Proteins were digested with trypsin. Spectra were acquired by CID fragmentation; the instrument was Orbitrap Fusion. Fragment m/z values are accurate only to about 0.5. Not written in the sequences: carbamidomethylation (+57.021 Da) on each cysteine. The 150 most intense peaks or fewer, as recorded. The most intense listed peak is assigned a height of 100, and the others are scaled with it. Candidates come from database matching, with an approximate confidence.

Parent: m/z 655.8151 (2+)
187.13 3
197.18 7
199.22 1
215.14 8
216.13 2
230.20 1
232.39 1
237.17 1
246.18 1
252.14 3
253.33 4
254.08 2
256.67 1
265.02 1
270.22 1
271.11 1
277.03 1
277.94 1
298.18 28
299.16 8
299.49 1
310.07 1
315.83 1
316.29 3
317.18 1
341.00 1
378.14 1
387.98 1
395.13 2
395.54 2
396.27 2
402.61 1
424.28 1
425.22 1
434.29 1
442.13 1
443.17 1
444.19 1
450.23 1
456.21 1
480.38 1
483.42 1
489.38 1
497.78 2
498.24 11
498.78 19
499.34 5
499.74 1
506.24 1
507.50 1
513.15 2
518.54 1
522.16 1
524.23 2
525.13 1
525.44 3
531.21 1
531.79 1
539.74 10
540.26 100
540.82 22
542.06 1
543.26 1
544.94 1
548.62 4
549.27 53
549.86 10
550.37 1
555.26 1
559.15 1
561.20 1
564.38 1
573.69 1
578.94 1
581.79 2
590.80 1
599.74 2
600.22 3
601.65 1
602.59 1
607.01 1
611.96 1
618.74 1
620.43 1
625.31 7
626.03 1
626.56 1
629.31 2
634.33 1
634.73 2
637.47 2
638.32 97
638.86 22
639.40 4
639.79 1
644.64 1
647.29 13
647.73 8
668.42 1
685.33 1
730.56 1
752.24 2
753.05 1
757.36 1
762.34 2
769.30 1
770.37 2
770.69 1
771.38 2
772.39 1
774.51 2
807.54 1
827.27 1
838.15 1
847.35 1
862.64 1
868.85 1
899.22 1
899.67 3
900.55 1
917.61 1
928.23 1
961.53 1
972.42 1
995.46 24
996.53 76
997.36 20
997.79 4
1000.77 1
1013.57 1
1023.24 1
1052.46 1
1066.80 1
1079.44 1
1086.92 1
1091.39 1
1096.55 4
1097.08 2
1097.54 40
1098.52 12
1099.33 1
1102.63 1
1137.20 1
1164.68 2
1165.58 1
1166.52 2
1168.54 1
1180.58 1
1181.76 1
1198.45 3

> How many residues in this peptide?
A total of 11 residues.

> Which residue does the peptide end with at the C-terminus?
The residue is lysine (K).

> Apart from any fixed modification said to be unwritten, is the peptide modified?
The answer is no.

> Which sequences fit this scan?
ITTPQDMETFK 99%

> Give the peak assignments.
187.13 a2, 197.18 b2-H2O, 215.14 b2, 298.18 b3-H2O, 316.29 b3, 498.24 y8²⁺, 539.74 y9-H2O²⁺, 637.47 y5-H2O, 638.32 b6-H2O or y5-NH3, 752.24 y6-H2O, 753.05 y6-H2O M+1, 995.46 y8, 1096.55 y9